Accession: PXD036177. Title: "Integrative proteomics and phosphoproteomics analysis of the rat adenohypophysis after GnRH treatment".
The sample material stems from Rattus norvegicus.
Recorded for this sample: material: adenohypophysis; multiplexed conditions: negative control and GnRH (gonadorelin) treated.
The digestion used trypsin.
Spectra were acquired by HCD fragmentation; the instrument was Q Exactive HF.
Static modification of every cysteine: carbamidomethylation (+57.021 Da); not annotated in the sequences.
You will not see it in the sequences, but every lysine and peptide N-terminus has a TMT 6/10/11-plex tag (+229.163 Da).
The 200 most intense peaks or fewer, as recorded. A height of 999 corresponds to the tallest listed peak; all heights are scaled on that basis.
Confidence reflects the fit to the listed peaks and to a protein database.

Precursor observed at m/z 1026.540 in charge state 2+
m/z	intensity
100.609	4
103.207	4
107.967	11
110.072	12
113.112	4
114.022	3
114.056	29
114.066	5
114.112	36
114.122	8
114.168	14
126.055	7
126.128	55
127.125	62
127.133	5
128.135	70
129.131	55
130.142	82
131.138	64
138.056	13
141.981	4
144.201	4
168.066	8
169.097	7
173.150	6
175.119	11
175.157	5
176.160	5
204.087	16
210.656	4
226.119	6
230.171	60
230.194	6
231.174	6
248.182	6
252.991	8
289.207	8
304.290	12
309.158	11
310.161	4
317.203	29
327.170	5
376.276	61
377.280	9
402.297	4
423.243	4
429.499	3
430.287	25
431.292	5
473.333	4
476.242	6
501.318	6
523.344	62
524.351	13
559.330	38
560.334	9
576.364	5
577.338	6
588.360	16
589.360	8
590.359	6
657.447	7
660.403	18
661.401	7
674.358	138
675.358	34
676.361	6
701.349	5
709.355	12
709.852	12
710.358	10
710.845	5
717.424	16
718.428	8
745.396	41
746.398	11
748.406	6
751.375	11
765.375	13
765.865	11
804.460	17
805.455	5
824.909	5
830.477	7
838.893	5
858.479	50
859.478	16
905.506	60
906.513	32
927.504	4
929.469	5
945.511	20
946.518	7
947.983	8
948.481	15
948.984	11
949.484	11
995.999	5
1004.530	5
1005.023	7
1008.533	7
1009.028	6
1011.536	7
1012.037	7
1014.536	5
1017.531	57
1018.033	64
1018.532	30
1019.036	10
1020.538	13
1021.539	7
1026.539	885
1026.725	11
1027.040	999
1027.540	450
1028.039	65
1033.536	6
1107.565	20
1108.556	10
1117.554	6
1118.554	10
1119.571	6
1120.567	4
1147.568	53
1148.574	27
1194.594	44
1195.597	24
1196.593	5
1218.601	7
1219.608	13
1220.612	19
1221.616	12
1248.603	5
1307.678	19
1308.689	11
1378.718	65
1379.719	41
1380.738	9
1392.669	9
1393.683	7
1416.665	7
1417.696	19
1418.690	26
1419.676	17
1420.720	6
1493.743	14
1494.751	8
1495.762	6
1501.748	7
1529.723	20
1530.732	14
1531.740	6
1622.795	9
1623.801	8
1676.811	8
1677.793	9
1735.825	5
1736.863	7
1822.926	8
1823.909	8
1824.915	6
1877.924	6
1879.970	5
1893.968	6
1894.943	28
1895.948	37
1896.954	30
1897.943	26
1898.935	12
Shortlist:
- SLEDALSSDTSGHFK 99%
Modified residues: only the fixed ones
Intensity explained: 82%
Cleavages seen: 14 of 14
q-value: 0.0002
Precursor neutral mass: 2051.065 Da
Peak identities:
376.276,y1
523.344,y2
660.403,y3
717.424,y4
804.460,y5
905.506,y6
1020.538,y7
1107.565,y8
1194.594,y9
1307.678,y10
1378.718,y11
1493.743,y12
1622.795,y13
317.203,b1
430.287,b2
559.330,b3
674.358,b4
745.396,b5
858.479,b6
945.511,b7
1147.568,b9
1392.669,b12
1529.723,b13
765.375,b13(2+)
1676.811,b14
927.504,b7-H2O
1014.536,b8-H2O
289.207,a1
830.477,a6
1119.571,a9
1017.531,parent-H2O(2+)
1026.539,parent(2+)
110.072,imm. H
230.171,intact tag
126.128,reporter ion
127.125,reporter ion
127.133,reporter ion
128.135,reporter ion
129.131,reporter ion
130.142,reporter ion
131.138,reporter ion
231.174,intact tag 13C
377.280,y1 13C
431.292,b2 13C
524.351,y2 13C
560.334,b3 13C
661.401,y3 13C
675.358,b4 13C
676.361,b4 13C2
718.428,y4 13C
746.398,b5 13C
859.478,b6 13C
906.513,y6 13C
946.518,b7 13C
1018.033,parent-H2O(2+) 13C
1018.532,parent-H2O(2+) 13C2
1019.036,parent-H2O(2+) 13C3
1021.539,y7 13C
1027.040,parent(2+) 13C
1027.540,parent(2+) 13C2
1028.039,parent(2+) 13C3
1120.567,a9 13C
1148.574,b9 13C
1195.597,y9 13C
1196.593,y9 13C2
1308.689,y10 13C
1379.719,y11 13C
1393.683,b12 13C
1494.751,y12 13C
1495.762,y12 13C2
1530.732,b13 13C
1531.740,b13 13C2
1623.801,y13 13C
Looks chimeric with: ATVSPSTDETPAGTLPGGSFSHSALSVDR (3+), giving y1 175.119, b4 588.360, b9 1117.554, y10 1118.554, b10 1218.601